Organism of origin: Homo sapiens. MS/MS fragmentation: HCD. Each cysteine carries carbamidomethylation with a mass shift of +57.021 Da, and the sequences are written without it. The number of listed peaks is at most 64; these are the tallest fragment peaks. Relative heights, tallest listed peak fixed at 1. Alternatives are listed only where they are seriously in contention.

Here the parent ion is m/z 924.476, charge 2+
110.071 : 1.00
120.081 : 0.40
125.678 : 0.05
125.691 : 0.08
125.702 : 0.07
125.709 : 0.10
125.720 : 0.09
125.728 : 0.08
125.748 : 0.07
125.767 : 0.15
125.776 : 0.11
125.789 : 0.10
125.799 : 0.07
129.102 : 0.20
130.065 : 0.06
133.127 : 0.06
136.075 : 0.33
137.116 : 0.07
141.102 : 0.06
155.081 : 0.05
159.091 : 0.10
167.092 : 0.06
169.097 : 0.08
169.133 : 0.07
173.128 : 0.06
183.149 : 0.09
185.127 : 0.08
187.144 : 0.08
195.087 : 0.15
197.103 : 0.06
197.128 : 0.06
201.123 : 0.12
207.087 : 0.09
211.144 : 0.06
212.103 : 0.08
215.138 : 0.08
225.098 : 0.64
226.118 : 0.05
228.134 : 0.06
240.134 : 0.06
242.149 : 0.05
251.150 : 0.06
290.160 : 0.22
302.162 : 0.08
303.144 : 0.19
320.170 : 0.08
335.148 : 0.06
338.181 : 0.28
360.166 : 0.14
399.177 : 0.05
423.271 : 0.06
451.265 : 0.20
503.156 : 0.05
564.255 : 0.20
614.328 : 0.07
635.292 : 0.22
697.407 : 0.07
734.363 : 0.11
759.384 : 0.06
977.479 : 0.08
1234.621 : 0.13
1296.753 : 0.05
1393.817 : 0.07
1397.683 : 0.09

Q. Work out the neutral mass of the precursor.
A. 1846.937 Da, found by subtracting 1.00728 from the m/z and multiplying the difference by 2.

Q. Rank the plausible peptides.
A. HSILYGSLGSVVAGFGHF - 0.99

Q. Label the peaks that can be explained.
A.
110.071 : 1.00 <immonium H>
120.081 : 0.40 <immonium F>
125.678 : 0.05 <?>
125.691 : 0.08 <?>
125.702 : 0.07 <?>
125.709 : 0.10 <?>
125.720 : 0.09 <?>
125.728 : 0.08 <?>
125.748 : 0.07 <?>
125.767 : 0.15 <?>
125.776 : 0.11 <?>
125.789 : 0.10 <?>
125.799 : 0.07 <?>
129.102 : 0.20 <?>
130.065 : 0.06 <?>
133.127 : 0.06 <?>
136.075 : 0.33 <immonium Y>
137.116 : 0.07 <?>
141.102 : 0.06 <?>
155.081 : 0.05 <?>
159.091 : 0.10 <?>
167.092 : 0.06 <internal GH-CO>
169.097 : 0.08 <?>
169.133 : 0.07 <?>
173.128 : 0.06 <internal SI-CO>
183.149 : 0.09 <?>
185.127 : 0.08 <?>
187.144 : 0.08 <?>
195.087 : 0.15 <internal GH>
197.103 : 0.06 <a2>
197.128 : 0.06 <?>
201.123 : 0.12 <internal SI>
207.087 : 0.09 <b2-H2O>
211.144 : 0.06 <?>
212.103 : 0.08 <?>
215.138 : 0.08 <?>
225.098 : 0.64 <b2>
226.118 : 0.05 <?>
228.134 : 0.06 <internal VAG>
240.134 : 0.06 <?>
242.149 : 0.05 <?>
251.150 : 0.06 <?>
290.160 : 0.22 <?>
302.162 : 0.08 <?>
303.144 : 0.19 <y2>
320.170 : 0.08 <b3-H2O>
335.148 : 0.06 <?>
338.181 : 0.28 <b3>
360.166 : 0.14 <y3>
399.177 : 0.05 <internal GFGH>
423.271 : 0.06 <a4>
451.265 : 0.20 <b4>
503.156 : 0.05 <?>
564.255 : 0.20 <y5>
614.328 : 0.07 <b5>
635.292 : 0.22 <y6>
697.407 : 0.07 <?>
734.363 : 0.11 <y7>
759.384 : 0.06 <?>
977.479 : 0.08 <y10>
1234.621 : 0.13 <y13>
1296.753 : 0.05 <?>
1393.817 : 0.07 <?>
1397.683 : 0.09 <y14>

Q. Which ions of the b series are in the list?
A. b2, b3, b4 and b5.

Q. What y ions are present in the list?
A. y2, y3, y5, y6, y7, y10, y13 and y14.